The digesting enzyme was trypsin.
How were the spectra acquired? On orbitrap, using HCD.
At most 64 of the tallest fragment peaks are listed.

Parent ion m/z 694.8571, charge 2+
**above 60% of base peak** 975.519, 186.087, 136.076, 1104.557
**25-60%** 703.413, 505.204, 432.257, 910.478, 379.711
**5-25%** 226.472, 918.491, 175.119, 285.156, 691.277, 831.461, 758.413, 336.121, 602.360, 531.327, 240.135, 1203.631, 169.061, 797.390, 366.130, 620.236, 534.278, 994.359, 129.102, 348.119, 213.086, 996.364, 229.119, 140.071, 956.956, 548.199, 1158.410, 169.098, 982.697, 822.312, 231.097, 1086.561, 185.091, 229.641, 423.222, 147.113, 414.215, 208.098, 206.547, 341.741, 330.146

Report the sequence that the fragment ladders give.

The precursor at m/z 694.8571, charge 2+, has a neutral mass of 1387.700 Da.

Starting from water plus a proton (19.018), the y series reads from the C-terminus:
y1 175.119: +156.101 = R
y? 432.257: +257.138 = maybe E + K, or R + T; order not shown
y? 531.327: +99.070 = V
y? 602.360: +71.033 = A
y? 703.413: +101.053 = T
y? 831.461: +128.048 = Q
y? 918.491: +87.030 = S
y? 975.519: +57.028 = G
y? 1104.557: +129.038 = E
y? 1203.631: +99.074 = V
From the last y ion to the intact peptide (MH+): 185.08 = maybe A + N, or G + Q; order not shown

Take a proton (1.007) as the start and read the b series from the N-terminus:
b2 186.087: +185.080 = maybe A + N, or G + Q; order not shown
b3 285.156: +99.069 = V

The steps fix <185.080>VEGSQTAV<257.138>R, where a mass stands for residues that they leave open.

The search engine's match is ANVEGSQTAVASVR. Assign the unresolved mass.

Gap 185.080 -> AN (185.080)
Gap 257.138 -> ASV (257.138)
Whole peptide: calculated 1387.706 Da, measured 1387.700.

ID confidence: secure
Fragment annotation: 169.061 -> b2-NH3, 175.119 -> y1, 186.087 -> b2, 229.119 -> int VE, 285.156 -> b3, 432.257 -> y4, 531.327 -> y5, 602.360 -> y6, 703.413 -> y7, 831.461 -> y8, 918.491 -> y9, 975.519 -> y10, 1086.561 -> y11-H2O, 1104.557 -> y11, 1203.631 -> y12